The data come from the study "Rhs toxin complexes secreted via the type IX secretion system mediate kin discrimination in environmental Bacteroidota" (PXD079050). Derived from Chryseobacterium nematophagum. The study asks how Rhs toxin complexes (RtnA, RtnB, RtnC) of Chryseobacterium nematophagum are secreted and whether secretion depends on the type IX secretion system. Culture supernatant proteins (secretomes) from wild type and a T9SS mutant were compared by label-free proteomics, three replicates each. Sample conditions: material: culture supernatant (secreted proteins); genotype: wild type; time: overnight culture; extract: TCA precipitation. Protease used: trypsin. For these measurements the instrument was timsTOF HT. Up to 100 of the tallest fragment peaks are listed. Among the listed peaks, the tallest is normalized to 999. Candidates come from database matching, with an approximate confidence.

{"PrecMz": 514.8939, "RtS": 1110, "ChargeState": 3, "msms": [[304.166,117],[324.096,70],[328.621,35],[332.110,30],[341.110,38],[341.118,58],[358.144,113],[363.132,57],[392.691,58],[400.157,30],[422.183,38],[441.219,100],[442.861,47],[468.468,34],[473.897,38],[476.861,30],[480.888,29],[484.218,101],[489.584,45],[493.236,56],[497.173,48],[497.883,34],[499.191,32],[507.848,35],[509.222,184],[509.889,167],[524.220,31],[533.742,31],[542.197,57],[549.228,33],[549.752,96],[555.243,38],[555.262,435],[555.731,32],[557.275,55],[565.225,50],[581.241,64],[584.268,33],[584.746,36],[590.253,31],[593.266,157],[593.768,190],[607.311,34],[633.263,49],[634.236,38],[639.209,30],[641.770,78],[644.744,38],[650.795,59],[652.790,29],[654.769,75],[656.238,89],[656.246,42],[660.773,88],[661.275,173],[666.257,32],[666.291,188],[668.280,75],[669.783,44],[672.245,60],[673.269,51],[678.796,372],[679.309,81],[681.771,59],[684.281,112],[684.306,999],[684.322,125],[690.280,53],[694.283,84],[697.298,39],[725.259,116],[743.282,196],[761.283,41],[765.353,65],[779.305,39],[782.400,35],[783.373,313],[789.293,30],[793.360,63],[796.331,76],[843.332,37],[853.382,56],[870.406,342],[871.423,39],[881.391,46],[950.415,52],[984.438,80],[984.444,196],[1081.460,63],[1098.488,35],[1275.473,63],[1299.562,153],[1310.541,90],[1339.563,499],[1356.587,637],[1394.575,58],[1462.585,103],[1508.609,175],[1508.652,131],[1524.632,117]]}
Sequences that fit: {"WGNSNNSVENHQ(deam)R": "fairly high"}
Chemical formula: C62H91N23O24 | Calculated mass: 1541.6607 Da | Precursor error: -0.6 ppm | Bonds covered: 11 of 12
Fragment matches:
ion	m/z
y2	304.166
y3	441.219
y4	555.262
y5	684.306
y6	783.373
y7	870.406
y8	984.444
y9	1098.488
y9++	549.752
y10++	593.266
y11	1299.562
y12	1356.587
y12++	678.796
b6	673.269
y5-H2O	666.291
y6-H2O	765.353
y7-NH3	853.382
y8-NH3++	484.218
y9-NH3	1081.460
y10-NH3++	584.746
y11-NH3++	641.770
y12-NH3	1339.563
b5-NH3	542.197
b6-NH3	656.246
b7-NH3	743.282
p-NH3+++	509.222
y10++ 13C	593.768